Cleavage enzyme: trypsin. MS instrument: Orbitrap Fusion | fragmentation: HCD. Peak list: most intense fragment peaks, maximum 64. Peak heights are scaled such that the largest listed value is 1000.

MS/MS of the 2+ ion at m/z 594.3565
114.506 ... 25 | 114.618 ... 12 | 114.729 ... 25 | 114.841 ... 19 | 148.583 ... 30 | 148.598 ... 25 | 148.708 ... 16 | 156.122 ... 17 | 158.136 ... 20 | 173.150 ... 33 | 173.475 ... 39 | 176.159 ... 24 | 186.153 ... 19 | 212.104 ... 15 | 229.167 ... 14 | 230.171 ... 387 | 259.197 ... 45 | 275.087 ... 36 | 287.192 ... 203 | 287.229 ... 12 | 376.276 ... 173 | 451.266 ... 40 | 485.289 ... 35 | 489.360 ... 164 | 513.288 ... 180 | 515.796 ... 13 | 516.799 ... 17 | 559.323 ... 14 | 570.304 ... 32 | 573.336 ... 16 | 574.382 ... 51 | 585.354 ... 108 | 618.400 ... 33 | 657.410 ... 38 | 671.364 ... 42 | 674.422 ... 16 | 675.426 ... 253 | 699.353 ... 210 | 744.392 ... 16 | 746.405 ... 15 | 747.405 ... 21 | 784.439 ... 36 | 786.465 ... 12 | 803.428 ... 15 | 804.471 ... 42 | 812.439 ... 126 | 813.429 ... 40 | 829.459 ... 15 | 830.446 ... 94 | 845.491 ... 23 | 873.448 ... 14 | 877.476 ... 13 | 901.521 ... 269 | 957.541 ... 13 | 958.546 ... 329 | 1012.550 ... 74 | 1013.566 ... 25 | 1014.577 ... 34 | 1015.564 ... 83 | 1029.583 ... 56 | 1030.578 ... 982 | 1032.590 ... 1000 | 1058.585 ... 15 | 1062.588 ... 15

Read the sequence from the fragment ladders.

The precursor at m/z 594.3565 with charge 2+ has a neutral mass of 1186.698 Da.

For the y series, read from the C-terminus and start from water plus a proton (19.018):
y1 376.276: +357.258 = K(+229.16)
y2 489.360: +113.084 = L/I
y3 618.400: +129.040 = E
y4 675.426: +57.026 = G
y5 804.471: +129.045 = E
y6 901.521: +97.050 = P
Subtracting the last y ion from MH+: 286.18 = G with the terminal +229.16

b series, N-terminal residue first, counted from a proton (1.007):
b1 287.192: +286.185 = G with the terminal +229.16
b3 513.288: +226.096 = a gap that could be E + P
b4 570.304: +57.016 = G
b5 699.353: +129.049 = E
b6 812.439: +113.086 = L/I
Gap between the last b ion and the whole peptide (MH+, less water): 357.26 = K(+229.16)

Peptide matched to the spectrum: [TMT6plex]-GPEGELK[TMT6plex], computed mass 1186.696 Da. Caveat: nothing in these steps tells L from I.

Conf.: 99%
Annotated peaks: 230.17 tag ion; 901.52 y6; 675.43 y4; 699.35 b5; 287.19 b1; 513.29 b3; 376.28 y1; 489.36 y2; 812.44 b6; 585.35 precursor-H2O++; 259.20 a1; 804.47 y5; 451.27 y6++; 657.41 y4-H2O; 784.44 a6; 485.29 a3; 618.40 y3; 570.30 b4; 786.47 y5-H2O